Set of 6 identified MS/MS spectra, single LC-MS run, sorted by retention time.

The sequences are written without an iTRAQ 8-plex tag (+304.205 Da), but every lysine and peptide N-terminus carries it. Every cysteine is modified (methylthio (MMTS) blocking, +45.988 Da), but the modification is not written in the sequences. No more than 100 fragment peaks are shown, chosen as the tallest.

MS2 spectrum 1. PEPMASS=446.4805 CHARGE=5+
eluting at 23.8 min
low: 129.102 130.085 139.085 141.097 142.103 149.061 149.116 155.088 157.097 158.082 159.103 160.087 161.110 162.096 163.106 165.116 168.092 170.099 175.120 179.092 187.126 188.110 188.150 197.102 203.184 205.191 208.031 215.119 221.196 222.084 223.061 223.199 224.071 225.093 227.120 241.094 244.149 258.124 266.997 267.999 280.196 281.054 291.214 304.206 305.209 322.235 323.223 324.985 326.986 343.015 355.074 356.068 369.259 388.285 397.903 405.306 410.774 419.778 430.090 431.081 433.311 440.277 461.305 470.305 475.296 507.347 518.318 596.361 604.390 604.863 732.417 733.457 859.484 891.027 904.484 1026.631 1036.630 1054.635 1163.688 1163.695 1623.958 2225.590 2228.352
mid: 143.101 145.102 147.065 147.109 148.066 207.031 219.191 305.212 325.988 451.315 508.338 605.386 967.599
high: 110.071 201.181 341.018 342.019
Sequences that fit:
1. KTESHKPGK 0.99
Chemical formula: C71[13C]28H170N26[15N]4O26 | Matched intensity: 23% | Bonds covered: 8 of 8 | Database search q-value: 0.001
Ion assignments:
* 110.071 = imm(H)
* 605.386 = y3
* 508.338 = y2
* 305.212 = intact tag
* 451.315 = y1
* 967.599 = b3
* 369.259 = b1(2+)
* 1054.635 = b4
* 1036.630 = b4-H2O
* 1026.631 = a4
* 419.778 = b2(2+)
* 410.774 = b2-H2O(2+)
* 475.296 = b3-H2O(2+)
* 397.903 = b5(3+)
* 596.361 = b5(2+)

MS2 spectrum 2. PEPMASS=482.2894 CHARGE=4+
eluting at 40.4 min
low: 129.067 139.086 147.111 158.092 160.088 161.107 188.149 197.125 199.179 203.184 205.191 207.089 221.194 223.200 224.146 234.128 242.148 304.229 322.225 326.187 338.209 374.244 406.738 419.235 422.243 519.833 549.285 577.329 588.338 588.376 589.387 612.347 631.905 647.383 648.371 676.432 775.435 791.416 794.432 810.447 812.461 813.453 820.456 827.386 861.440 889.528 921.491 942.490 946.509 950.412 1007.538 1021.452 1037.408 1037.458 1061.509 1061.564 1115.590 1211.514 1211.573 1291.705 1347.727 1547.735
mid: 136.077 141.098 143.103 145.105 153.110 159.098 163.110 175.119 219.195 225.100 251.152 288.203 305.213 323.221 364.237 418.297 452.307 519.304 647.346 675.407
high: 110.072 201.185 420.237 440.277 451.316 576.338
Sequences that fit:
1. DVGAQILLHSHK 0.99
Chemical formula: C72[13C]14H144N24[15N]2O23 | Matched intensity: 36% | Bonds covered: 8 of 11 | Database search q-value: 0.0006
Ion assignments:
* 420.237 = b1
* 110.072 = imm(H)
* 576.338 = b3
* 451.316 = y1
* 519.304 = b2
* 675.407 = y3
* 364.237 = internal LLH
* 305.213 = intact tag
* 406.738 = y4(2+)
* 588.376 = y2
* 775.435 = b5
* 338.209 = y3(2+)
* 812.461 = y4

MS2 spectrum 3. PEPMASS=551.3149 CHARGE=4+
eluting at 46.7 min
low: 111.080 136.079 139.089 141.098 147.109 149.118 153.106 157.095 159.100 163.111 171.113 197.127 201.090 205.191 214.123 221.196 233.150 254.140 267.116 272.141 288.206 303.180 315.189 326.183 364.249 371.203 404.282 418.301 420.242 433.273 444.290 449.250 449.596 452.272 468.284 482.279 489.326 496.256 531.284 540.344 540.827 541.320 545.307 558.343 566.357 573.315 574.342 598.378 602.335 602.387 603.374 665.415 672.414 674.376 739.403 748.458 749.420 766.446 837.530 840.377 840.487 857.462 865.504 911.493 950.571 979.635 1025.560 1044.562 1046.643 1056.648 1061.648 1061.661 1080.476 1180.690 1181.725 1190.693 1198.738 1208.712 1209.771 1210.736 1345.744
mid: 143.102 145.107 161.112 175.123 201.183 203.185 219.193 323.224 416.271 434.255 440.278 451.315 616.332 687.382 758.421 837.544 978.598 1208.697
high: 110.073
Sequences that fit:
1. RFGTVLTEHVAAAELGAR 0.99
Chemical formula: C90[13C]7H160N29[15N]O28 | Matched intensity: 35% | Bonds covered: 11 of 17 | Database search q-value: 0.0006
Ion assignments:
* 110.073 = imm(H)
* 687.382 = y7
* 758.421 = y8
* 978.598 = b6
* 1208.697 = b8
* 616.332 = y6
* 1190.693 = b8-H2O
* 865.504 = b5
* 420.242 = y9-H2O(2+)
* 449.250 = b9(3+)
* 545.307 = y5
* 303.180 = y3
* 1061.648 = b7-H2O
* 371.203 = y8-NH3(2+)
* 1345.744 = b9
* 665.415 = b3
* 749.420 = b4-NH3
* 482.279 = b10(3+)
* 766.446 = b4
* 837.530 = a5

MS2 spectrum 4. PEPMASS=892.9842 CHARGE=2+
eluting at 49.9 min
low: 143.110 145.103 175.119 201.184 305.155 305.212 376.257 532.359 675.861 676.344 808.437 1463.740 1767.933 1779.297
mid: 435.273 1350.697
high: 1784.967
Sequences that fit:
1. ARFEELNADLFR 0.90
Chemical formula: C73[13C]7H125N22[15N]O23 | Matched intensity: 89% | Bonds covered: 4 of 11 | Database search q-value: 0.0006
Ion assignments:
* 1784.967 = precursor
* 435.273 = y3
* 1350.697 = b9
* 175.119 = y1
* 675.861 = b9(2+)
* 305.155 = y2-NH3
* 376.257 = b1
* 532.359 = b2

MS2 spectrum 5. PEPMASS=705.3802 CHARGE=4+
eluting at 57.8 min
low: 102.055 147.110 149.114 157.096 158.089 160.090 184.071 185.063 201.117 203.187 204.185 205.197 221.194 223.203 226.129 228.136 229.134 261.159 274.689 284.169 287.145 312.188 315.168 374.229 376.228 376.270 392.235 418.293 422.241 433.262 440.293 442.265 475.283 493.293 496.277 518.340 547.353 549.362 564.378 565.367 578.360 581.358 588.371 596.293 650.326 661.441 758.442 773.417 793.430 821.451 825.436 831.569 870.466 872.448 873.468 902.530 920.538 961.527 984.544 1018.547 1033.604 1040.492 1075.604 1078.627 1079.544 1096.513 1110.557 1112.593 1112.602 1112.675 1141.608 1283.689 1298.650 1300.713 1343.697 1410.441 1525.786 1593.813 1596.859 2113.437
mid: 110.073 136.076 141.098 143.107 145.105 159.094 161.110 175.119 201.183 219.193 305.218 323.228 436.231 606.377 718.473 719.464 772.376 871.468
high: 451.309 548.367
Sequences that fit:
1. HTDNVIQWLNAM(ox)DEIGLPK 0.99
Chemical formula: C111[13C]14H200N32[15N]2O37S | Matched intensity: 31% | Bonds covered: 12 of 18 | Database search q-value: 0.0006
Ion assignments:
* 548.367 = y2
* 718.473 = y4
* 159.094 = imm(W)
* 110.073 = imm(H)
* 772.376 = b4
* 871.468 = b5
* 436.231 = b5(2+)
* 274.689 = y2(2+)
* 442.265 = b1
* 984.544 = b6
* 1112.602 = b7
* 872.448 = b12(2+)
* 1525.786 = b10
* 102.055 = imm(E)
* 831.569 = y5
* 1596.859 = b11
* 1079.544 = b16(2+)

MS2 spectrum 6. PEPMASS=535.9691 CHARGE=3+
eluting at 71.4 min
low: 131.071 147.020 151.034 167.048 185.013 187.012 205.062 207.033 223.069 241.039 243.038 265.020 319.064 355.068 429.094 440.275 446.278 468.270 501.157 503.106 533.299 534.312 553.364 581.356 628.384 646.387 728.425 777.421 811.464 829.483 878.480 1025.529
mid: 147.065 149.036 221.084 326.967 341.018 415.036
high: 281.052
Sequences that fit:
1. YIFTMLSSLAR 0.90
Chemical formula: C67[13C]7H120N17[15N]O19S | Matched intensity: 15% | Bonds covered: 7 of 10 | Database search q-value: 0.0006
Ion assignments:
* 581.356 = b2
* 646.387 = y6
* 533.299 = y5
* 468.270 = b1
* 811.464 = b4-H2O
* 829.483 = b4
* 878.480 = y8
* 777.421 = y7
* 446.278 = y4
* 440.275 = a1
* 728.425 = b3
* 628.384 = y6-H2O
* 553.364 = a2
* 1025.529 = y9

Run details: Taxon: Homo sapiens. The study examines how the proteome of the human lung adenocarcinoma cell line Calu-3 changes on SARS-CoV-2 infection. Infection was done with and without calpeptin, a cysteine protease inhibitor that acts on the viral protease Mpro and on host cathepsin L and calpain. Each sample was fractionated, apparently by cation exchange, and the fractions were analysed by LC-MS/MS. Proteolysis was carried out with trypsin. Instrument used: TripleTOF 5600.